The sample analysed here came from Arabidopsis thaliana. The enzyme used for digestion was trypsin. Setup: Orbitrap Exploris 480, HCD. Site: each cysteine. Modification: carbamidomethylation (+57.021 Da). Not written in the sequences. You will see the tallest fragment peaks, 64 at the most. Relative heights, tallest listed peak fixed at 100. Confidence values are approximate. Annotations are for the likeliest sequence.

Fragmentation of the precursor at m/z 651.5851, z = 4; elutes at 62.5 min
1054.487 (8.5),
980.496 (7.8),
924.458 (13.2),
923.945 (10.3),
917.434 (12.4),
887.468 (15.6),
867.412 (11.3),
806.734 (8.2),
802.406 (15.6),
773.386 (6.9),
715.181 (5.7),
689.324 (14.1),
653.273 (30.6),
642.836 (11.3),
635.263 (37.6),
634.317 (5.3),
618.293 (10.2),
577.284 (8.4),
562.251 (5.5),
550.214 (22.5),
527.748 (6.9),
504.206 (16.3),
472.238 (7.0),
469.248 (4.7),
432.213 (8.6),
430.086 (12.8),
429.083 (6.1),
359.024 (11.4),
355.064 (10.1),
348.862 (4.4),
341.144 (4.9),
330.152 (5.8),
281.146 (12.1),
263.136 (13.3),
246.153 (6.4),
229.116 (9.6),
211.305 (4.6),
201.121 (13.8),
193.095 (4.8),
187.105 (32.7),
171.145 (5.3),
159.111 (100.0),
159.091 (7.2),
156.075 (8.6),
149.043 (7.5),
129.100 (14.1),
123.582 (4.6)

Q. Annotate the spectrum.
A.
123.58,y2^2
159.09,imm. W
159.11,a2
187.11,b2
201.12,int(VE-CO)
229.12,int(VE)
246.15,y2
432.21,y4
527.75,y9^2
577.28,y10^2
618.29,y5
689.32,y6
773.39,y20^3
802.41,y7
867.41,y15^2
917.43,y8
923.95,y16^2
980.50,y17^2
1054.49,y9

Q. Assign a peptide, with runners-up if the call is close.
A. SVVETQLIAHDKEVHDIAWGEAR
Chance of being right: 99%

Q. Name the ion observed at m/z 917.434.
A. Peak at m/z 917.434, assigned y8: the last 8 residues (DIAWGEAR), charge 1+.

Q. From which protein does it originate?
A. Protein TRANSPARENT TESTA GLABRA 1 (TTG1, Q9XGN1), residues 165 to 187; number of other genes with the same peptide: 1.